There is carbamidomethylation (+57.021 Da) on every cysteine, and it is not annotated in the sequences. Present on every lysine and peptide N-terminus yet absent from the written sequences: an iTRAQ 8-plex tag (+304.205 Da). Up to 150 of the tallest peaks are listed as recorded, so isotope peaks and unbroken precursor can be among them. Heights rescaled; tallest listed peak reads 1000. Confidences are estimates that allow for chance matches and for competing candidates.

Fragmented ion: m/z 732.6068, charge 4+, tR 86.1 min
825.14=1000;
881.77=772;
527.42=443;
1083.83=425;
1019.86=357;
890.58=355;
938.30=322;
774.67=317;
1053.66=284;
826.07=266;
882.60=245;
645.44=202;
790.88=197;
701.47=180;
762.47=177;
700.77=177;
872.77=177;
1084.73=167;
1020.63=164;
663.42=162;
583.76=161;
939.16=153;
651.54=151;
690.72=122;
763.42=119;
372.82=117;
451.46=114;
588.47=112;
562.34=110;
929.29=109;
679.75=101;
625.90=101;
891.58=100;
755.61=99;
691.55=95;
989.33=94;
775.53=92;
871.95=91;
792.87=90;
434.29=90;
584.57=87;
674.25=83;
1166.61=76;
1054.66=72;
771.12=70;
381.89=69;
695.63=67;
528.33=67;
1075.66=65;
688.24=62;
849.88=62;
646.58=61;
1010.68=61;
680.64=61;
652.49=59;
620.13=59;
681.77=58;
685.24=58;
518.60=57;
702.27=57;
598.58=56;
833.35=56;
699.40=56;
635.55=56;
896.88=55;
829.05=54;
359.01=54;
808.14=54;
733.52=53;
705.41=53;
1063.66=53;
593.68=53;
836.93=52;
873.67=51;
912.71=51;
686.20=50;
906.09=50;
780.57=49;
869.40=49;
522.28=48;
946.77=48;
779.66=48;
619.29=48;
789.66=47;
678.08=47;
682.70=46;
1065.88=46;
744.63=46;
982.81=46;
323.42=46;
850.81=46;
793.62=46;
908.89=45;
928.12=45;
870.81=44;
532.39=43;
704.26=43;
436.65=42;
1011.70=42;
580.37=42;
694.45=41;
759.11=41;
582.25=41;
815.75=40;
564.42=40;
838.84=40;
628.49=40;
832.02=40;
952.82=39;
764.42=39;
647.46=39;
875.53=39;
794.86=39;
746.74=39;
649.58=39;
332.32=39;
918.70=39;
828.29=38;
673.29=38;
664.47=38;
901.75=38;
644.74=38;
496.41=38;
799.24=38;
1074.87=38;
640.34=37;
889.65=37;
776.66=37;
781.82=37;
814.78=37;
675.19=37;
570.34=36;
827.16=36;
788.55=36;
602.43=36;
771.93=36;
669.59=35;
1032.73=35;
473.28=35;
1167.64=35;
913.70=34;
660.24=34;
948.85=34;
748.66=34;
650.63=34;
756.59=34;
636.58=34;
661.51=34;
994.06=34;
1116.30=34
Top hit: EQTVQYILTM(ox)VDDM(ox)LQENHQR - 99%
Chemical formula: C116[13C]7H199N34[15N]O43S2; Monoisotopic mass: 2926.4108 Da; Protein match: V-type proton ATPase subunit H (Atp6v1h, A0A8I5ZWI2); Position in protein: 87-107; Observed mass: 2926.398 Da; Stretches of unproven order: D13-R21
Identified fragments:
ion	m/z
y10^2	651.54
y11^2	700.77
y12^2	774.67
y13^2	825.14
y14^2	881.77
y15^2	938.30
y15^3	625.90
y16^2	1019.86
y17^2	1083.83
b1	434.29
b2	562.34
b3	663.42
b4	762.47
b5	890.58
b6	1053.66
b6^2	527.42
b7	1166.61
b12^2	871.95
b3-H2O	645.44
b10-H2O^2	755.61
b13^2 or y15-H2O^2	929.29
b3-H2O iso1	646.58
b3 iso1	664.47
b5 iso1	891.58
b6 iso1	1054.66
b7 iso1	1167.64

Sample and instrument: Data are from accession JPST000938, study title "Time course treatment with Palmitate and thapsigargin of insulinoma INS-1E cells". Origin (species): Rattus rattus. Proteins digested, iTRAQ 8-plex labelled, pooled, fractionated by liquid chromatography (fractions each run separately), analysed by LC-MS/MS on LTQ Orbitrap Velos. Protein digestion was performed with trypsin. Data were collected with CID fragmentation on LTQ Orbitrap Velos. The fragment scans are low resolution (about ±0.5 m/z).